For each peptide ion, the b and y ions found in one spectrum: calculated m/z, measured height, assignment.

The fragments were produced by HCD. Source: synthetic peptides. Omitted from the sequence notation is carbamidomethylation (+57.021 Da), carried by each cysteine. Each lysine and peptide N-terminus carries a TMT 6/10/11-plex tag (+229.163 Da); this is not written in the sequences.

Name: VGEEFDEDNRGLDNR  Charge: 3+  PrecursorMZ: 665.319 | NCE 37
175.12 | 14 y1;
289.16 | 100 y2;
329.24 | 10 b1;
365.70 | 1 y6^2+;
386.26 | 4 b2;
404.19 | 4 y3;
422.72 | 45 y7^2+;
480.24 | 5 y8^2+;
515.30 | 13 b3;
517.27 | 2 y4;
544.76 | 20 y9^2+;
574.29 | 14 y5;
644.35 | 22 b4;
675.81 | 4 y11^2+;
710.83 | 4 b10^2+;
739.34 | 2 b11^2+;
740.33 | 3 y12^2+;
791.41 | 6 b5;
795.88 | 3 b12^2+;
833.36 | 6 y14^2+;
844.44 | 3 y7;
853.40 | 49 b13^2+;
906.44 | 23 b6;
910.42 | 7 b14^2+;
1035.48 | 4 b7;
1150.51 | 19 b8;
1264.55 | 1 b9

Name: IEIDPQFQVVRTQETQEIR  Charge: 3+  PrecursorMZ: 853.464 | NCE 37
175.12 | 22 y1;
288.20 | 40 y2;
343.25 | 15 b1;
417.25 | 1 y3;
472.30 | 20 b2;
545.30 | 2 y4;
585.38 | 8 b3;
646.35 | 8 y5;
700.41 | 83 b4;
775.39 | 2 y6;
777.95 | 2 b11^2+;
797.46 | 2 b5;
892.50 | 1 b13^2+;
903.45 | 3 y7;
925.52 | 10 b6;
929.99 | 100 y15^2+;
957.02 | 4 b14^2+;
987.51 | 2 y16^2+;
1004.50 | 5 y8;
1044.05 | 1 y17^2+;
1071.57 | 3 b16^2+;
1072.59 | 3 b7;
1108.57 | 3 y18^2+;
1136.09 | 6 b17^2+;
1192.64 | 2 b18^2+;
1200.65 | 3 b8

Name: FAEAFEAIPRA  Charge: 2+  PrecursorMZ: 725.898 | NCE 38
343.21 | 72 y3;
377.24 | 78 b1;
448.28 | 39 b2;
456.29 | 28 y4;
527.33 | 89 y5;
577.32 | 67 b3;
648.36 | 78 b4;
656.37 | 11 y6;
681.37 | 22 b10^2+;
795.42 | 56 b5;
803.44 | 28 y7;
874.48 | 44 y8;
924.47 | 83 b6;
995.50 | 100 b7;
1003.52 | 28 y9;
1074.56 | 56 y10;
1108.59 | 28 b8

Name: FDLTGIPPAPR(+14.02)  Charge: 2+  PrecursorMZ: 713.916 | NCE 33
189.13 | 21 y1;
286.19 | 15 y2;
357.22 | 2 y3;
377.24 | 31 b1;
454.28 | 9 y4;
492.27 | 98 b2;
551.33 | 96 y5;
605.35 | 23 b3;
664.41 | 6 y6;
706.40 | 22 b4;
721.44 | 24 y7;
763.42 | 57 b5;
822.48 | 23 y8;
876.50 | 100 b6;
935.57 | 35 y9;
973.56 | 4 b7;
1050.59 | 14 y10;
1141.65 | 9 b9

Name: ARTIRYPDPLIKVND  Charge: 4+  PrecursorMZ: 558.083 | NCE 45
134.04 | 1 y1;
229.16 | 5 b2^2+;
248.09 | 4 y2;
276.52 | 11 b5^3+;
279.68 | 2 b3^2+;
301.21 | 3 b1;
330.87 | 2 b6^3+;
336.22 | 3 b4^2+;
363.22 | 9 b7^3+;
401.57 | 100 b8^3+;
414.27 | 8 b5^2+;
433.92 | 9 b9^3+;
465.79 | 3 y6^2+;
471.61 | 3 b10^3+;
544.33 | 6 b7^2+;
571.83 | 1 y8^2+;
601.85 | 40 b8^2+;
628.39 | 2 b12^3+;
650.37 | 4 b9^2+;
671.44 | 1 b4;
704.41 | 9 y4;
706.91 | 4 b10^2+;
817.50 | 4 y5;
1027.63 | 5 y7

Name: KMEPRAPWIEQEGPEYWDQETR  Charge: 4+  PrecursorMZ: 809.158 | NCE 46
175.12 | 59 y1;
276.17 | 80 y2;
294.22 | 7 b1^2+;
359.74 | 7 b2^2+;
367.56 | 14 b5^3+;
391.24 | 4 b6^3+;
405.21 | 11 y3;
423.59 | 8 b7^3+;
424.26 | 39 b3^2+;
472.79 | 5 b4^2+;
485.62 | 12 b8^3+;
499.22 | 3 y7^2+;
523.31 | 11 b9^3+;
533.27 | 100 y4;
550.84 | 22 b5^2+;
566.33 | 18 b10^3+;
586.35 | 4 b6^2+;
587.43 | 23 b1;
609.01 | 7 b11^3+;
634.88 | 11 b7^2+;
648.29 | 36 y5;
718.47 | 8 b2;
727.92 | 35 b8^2+;
784.46 | 14 b9^2+;
834.37 | 32 y6;
847.51 | 33 b3;
848.98 | 23 b10^2+;
913.01 | 8 b11^2+;
977.53 | 8 b12^2+;
997.44 | 23 y7;
1006.05 | 4 b13^2+;
1126.48 | 7 y8;
1223.53 | 4 y9;
1280.55 | 5 y10

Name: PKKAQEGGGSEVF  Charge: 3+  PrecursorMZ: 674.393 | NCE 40
166.09 | 100 y1;
265.15 | 14 y2;
521.37 | 6 b3^2+;
556.89 | 7 b4^2+;
620.92 | 18 b5^2+;
685.44 | 28 b6^2+;
713.95 | 14 b7^2+;
742.46 | 12 b8^2+;
770.97 | 43 b9^2+;
814.49 | 63 b10^2+;
879.01 | 78 b11^2+

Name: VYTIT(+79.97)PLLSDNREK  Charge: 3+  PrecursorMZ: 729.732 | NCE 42
329.24 | 79 b1;
331.21 | 8 y3^2+;
376.28 | 70 y1;
388.23 | 100 y4^2+;
445.75 | 3 y5^2+;
489.26 | 9 y6^2+;
492.30 | 40 b2;
505.32 | 26 y2;
545.81 | 5 y7^2+;
593.35 | 53 b3;
602.35 | 3 y8^2+;
650.87 | 37 y9^2+;
706.43 | 13 b4;
775.46 | 16 y4;
890.49 | 7 y5;
977.52 | 12 y6;
1300.74 | 8 y9

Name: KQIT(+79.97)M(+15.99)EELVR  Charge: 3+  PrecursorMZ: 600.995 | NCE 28
175.12 | 100 y1;
274.19 | 7 y2;
294.22 | 25 b1^2+;
358.25 | 49 b2^2+;
387.27 | 36 y3;
414.79 | 79 b3^2+;
505.30 | 11 b4^2+;
516.31 | 23 y4;
643.34 | 16 b6^2+;
645.36 | 16 y5;
707.86 | 23 b7^2+;
764.40 | 20 b8^2+;
792.39 | 24 y6;
813.93 | 20 b9^2+

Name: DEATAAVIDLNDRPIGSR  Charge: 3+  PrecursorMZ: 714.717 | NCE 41
175.12 | 58 y1;
262.15 | 5 y2;
265.16 | 3 y5^2+;
319.17 | 12 y3;
343.21 | 50 y6^2+;
345.20 | 30 b1;
400.72 | 4 y7^2+;
432.26 | 6 y4;
457.74 | 4 y8^2+;
474.24 | 29 b2;
514.29 | 80 y9^2+;
529.31 | 74 y5;
545.28 | 22 b3;
571.80 | 4 y10^2+;
646.32 | 42 b4;
677.88 | 3 y12^2+;
685.41 | 17 y6;
713.39 | 5 y13^2+;
717.36 | 72 b5;
748.91 | 4 y14^2+;
788.40 | 100 b6;
799.44 | 7 y15^2+;
800.44 | 3 y7;
807.42 | 3 b13^2+;
834.96 | 6 y16^2+;
887.47 | 35 b7;
899.48 | 9 y17^2+;
1000.55 | 3 b8;
1027.56 | 5 y9;
1115.58 | 18 b9;
1142.59 | 3 y10;
1255.68 | 4 y11

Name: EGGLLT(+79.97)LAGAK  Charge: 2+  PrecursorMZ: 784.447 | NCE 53
359.21 | 54 b1;
376.28 | 34 y1;
416.23 | 36 b2;
447.31 | 8 y2;
473.26 | 100 b3;
504.33 | 16 y3;
575.37 | 11 y4;
586.34 | 41 b4;
688.46 | 4 y5;
699.42 | 14 b5

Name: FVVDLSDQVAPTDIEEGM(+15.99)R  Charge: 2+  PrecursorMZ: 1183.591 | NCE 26
175.12 | 9 y1;
377.24 | 38 b1;
379.18 | 10 y3;
476.31 | 49 b2;
508.22 | 8 y4;
575.38 | 34 b3;
637.26 | 3 y5;
690.40 | 100 b4;
750.35 | 25 y6;
803.49 | 30 b5;
865.37 | 2 y7;
890.52 | 15 b6;
1005.55 | 62 b7;
1063.47 | 26 y9;
1133.60 | 35 b8;
1134.51 | 20 y10;
1232.67 | 46 b9;
1303.71 | 53 b10;
1361.64 | 16 y12;
1476.66 | 4 y13;
1501.81 | 2 b12;
1563.70 | 8 y14;
1616.84 | 14 b13;
1676.78 | 11 y15;
1729.92 | 2 b14;
1791.81 | 5 y16;
1858.96 | 3 b15;
1890.88 | 3 y17;
1988.01 | 2 b16;
1989.94 | 2 y18

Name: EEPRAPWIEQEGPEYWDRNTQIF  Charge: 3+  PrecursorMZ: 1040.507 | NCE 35
166.09 | 15 y1;
279.17 | 12 y2;
359.21 | 35 b1;
371.21 | 38 b4^2+;
406.73 | 13 b5^2+;
407.23 | 5 y3;
455.25 | 3 b6^2+;
488.26 | 100 b2;
540.27 | 2 y8^2+;
548.29 | 25 b7^2+;
604.83 | 25 b8^2+;
669.36 | 71 b9^2+;
733.39 | 55 b10^2+;
741.41 | 7 b4;
778.42 | 76 y6;
797.91 | 85 b11^2+;
812.45 | 11 b5;
826.42 | 45 b12^2+;
874.94 | 6 b13^2+;
893.45 | 14 y7;
939.47 | 51 b14^2+;
1021.00 | 24 b15^2+;
1079.53 | 30 y8;
1095.58 | 9 b7;
1114.04 | 8 b16^2+;
1171.55 | 30 b17^2+;
1208.66 | 6 b8;
1242.59 | 24 y9;
1316.63 | 41 y21^2+;
1337.71 | 11 b9;
1371.63 | 3 y10;
1381.15 | 5 y22^2+;
1421.18 | 5 b21^2+;
1468.69 | 14 y11;
1525.71 | 27 y12;
1594.81 | 3 b11;
1651.83 | 3 b12;
1654.75 | 8 y13